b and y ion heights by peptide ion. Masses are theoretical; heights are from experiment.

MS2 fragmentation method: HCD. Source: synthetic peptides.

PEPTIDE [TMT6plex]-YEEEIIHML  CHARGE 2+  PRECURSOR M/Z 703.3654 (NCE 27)
263.142 4 y2
400.201 26 y3
513.285 4 y4
522.276 1 b2
572.298 100 b7++
626.369 1 y5
637.818 40 b8++
651.319 2 b3
780.361 9 b4
893.445 22 b5
1006.529 53 b6
1143.588 3 b7

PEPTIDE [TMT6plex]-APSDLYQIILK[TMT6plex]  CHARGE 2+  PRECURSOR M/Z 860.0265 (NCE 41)
301.207 85 b1
376.276 64 y1
398.260 4 b2
485.292 6 b3
489.360 53 y2
600.319 100 b4
602.444 39 y3
713.403 38 b5
715.528 19 y4
843.586 11 y5
876.466 28 b6
1004.525 41 b7
1006.650 7 y6
1117.609 14 b8
1119.734 5 y7
1230.693 6 b9
1343.777 2 b10
1418.846 5 y10

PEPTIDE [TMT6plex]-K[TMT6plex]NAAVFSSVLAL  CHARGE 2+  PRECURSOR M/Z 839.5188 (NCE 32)
132.102 1 y1
203.139 4 y2
316.223 2 y3
545.345 19 b6++
587.428 2 b1
588.861 28 b7++
589.356 11 y6
632.377 100 b8++
681.911 93 b9++
738.453 78 b10++
772.508 1 b3
773.971 28 b11++
843.545 4 b4
942.614 6 b5
1089.682 3 b6
1176.714 2 b7
1263.746 3 b8
1362.815 3 b9

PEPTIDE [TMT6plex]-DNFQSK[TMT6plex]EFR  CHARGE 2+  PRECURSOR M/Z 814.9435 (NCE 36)
175.119 24 y1
322.187 47 y2
345.197 54 b1
451.230 6 y3
459.240 12 b2
585.827 6 y7++
589.832 9 b6++
606.308 9 b3
642.849 100 y8++
654.353 20 b7++
727.888 21 b8++
734.367 13 b4
808.488 8 y4
821.399 5 b5
895.520 16 y5
1023.578 15 y6
1170.647 19 y7
1178.657 7 b6
1284.690 92 y8
1307.700 30 b7
1454.768 46 b8